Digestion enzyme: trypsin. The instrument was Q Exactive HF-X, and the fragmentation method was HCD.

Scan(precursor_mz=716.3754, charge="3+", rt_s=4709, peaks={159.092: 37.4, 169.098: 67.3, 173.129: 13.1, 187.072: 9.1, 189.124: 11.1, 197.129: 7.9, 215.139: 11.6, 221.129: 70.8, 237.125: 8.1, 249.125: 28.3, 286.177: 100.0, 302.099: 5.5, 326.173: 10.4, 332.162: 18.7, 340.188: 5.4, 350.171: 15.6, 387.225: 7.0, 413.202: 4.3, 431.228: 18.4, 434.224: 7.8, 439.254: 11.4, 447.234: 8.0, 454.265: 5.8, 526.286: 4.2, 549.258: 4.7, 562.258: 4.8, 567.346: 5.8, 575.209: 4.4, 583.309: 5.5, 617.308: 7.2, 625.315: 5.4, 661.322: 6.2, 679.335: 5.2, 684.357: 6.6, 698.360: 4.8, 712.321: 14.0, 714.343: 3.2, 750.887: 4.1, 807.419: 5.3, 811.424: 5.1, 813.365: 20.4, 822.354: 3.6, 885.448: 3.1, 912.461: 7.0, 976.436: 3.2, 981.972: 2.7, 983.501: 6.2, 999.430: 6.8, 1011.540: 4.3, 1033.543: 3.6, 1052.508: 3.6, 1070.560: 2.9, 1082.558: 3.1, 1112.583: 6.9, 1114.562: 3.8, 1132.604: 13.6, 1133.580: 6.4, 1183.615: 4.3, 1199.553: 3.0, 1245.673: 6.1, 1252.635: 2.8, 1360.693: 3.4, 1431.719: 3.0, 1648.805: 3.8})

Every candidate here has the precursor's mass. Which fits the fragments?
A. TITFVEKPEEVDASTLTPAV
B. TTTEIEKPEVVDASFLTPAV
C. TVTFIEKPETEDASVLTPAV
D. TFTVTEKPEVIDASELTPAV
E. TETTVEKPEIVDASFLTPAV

TFTVTEKPEVIDASELTPAV, option D.

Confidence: confident, 99%
Ion assignments: 169.10 is internal-PA, 187.07 is internal-DA, 189.12 is y2+, 197.13 is internal-LT-H2O, 215.14 is internal-LT, 221.13 is a2+, 249.13 is b2+, 286.18 is y3+, 326.17 is internal-PEV, 332.16 is b3-H2O+, 350.17 is b3+, 387.23 is y4+, 431.23 is b4-H2O+, 439.25 is internal-PEVI, 454.27 is internal-KPEV, 661.32 is b6-H2O+, 679.34 is b6+, 698.36 is y7-H2O+, 750.89 is b14-H2O++, 807.42 is b7+, 1114.56 is b10-H2O+, 1132.60 is b10+, 1245.67 is b11+, 1360.69 is b12+, 1431.72 is b13+